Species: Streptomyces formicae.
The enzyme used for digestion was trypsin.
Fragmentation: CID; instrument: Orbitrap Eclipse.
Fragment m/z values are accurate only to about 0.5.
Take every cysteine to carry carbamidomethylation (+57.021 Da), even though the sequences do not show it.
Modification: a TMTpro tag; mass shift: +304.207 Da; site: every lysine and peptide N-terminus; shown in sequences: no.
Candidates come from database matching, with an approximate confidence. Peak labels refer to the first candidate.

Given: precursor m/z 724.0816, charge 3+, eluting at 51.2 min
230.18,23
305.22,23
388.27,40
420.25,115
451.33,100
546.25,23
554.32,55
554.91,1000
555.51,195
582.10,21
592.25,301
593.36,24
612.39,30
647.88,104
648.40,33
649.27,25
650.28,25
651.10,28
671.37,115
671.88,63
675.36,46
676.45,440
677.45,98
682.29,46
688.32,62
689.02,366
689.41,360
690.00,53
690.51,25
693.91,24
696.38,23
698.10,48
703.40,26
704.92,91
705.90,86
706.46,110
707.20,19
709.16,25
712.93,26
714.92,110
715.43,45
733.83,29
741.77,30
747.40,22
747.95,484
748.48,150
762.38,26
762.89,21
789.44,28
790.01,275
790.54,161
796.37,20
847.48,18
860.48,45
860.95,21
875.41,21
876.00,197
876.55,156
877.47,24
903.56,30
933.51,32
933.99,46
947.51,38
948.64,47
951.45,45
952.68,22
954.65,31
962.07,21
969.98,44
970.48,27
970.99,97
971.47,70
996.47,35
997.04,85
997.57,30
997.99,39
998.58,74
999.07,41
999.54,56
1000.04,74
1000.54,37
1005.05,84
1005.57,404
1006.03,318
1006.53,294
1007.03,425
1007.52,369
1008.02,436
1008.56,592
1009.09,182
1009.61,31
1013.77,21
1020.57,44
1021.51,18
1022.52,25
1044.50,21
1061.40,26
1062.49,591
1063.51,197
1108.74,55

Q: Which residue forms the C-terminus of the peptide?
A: Lysine, K.

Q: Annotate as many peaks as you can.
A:
y1: 451.33
y3: 676.45
y4: 1108.74
y4(2+): 554.91
y6(2+): 647.88
y7(2+): 704.92
y9(2+): 790.01
y11(2+): 876.00
b1: 420.25
b3: 592.25
b5: 762.38
b7: 947.51
b8: 1062.49
b9(2+): 747.95
b11(2+): 860.48
b8-H2O: 1044.50
b3 M+1: 593.36
y3 M+1: 677.45
b8 M+1: 1063.51

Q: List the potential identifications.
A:
1) DGDGLNADKPQK (confident)

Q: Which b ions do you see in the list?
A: b1, b3, b5, b7, b8, b9 and b11.

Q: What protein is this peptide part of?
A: Uncharacterized protein (KY5_5504, A0A291QFY4), residues 692 to 703.

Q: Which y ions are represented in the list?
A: y1, y3, y4, y6, y7, y9 and y11.